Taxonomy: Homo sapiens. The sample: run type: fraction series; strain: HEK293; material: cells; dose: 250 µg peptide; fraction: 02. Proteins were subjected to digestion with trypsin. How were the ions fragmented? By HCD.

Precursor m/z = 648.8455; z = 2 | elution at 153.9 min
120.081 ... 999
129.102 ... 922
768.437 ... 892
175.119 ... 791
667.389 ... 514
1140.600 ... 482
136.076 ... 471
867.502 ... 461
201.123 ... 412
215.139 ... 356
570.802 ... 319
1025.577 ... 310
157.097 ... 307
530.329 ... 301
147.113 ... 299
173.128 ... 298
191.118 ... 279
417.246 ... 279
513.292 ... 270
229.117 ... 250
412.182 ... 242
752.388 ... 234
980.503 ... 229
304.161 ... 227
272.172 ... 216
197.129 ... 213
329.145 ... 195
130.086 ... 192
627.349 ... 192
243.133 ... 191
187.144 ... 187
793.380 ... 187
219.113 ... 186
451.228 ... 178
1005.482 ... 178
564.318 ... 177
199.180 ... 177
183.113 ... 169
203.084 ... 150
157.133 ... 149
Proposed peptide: [Carbamyl]-IDGTVTHLLER (near certain)
PTMs: carbamylation on the N-terminus
Formula: C55H93N17O19
Precursor mass error: -5.3 ppm
Protein: DNA excision repair protein ERCC-6-like (ERCC6L, Q2NKX8)
Protein positions: 506-516
Protein's organism: Homo sapiens
Precursor neutral mass: 1295.676 Da
Stretches of unproven order: none
What each peak is: a1 at 129.102, b1 at 157.097, TV-CO internal at 173.128, y1 at 175.119, TV-H2O internal at 183.113, TV internal at 201.123, LE-CO internal at 215.139, LE internal at 243.133, y2 at 304.161, b3 at 329.145, b4-H2O at 412.182, y3 at 417.246, y9(2+) at 513.292, y4 at 530.329, y10(2+) at 570.802, y5 at 667.389, y6 at 768.437, y7 at 867.502, y9 at 1025.577, y10 at 1140.600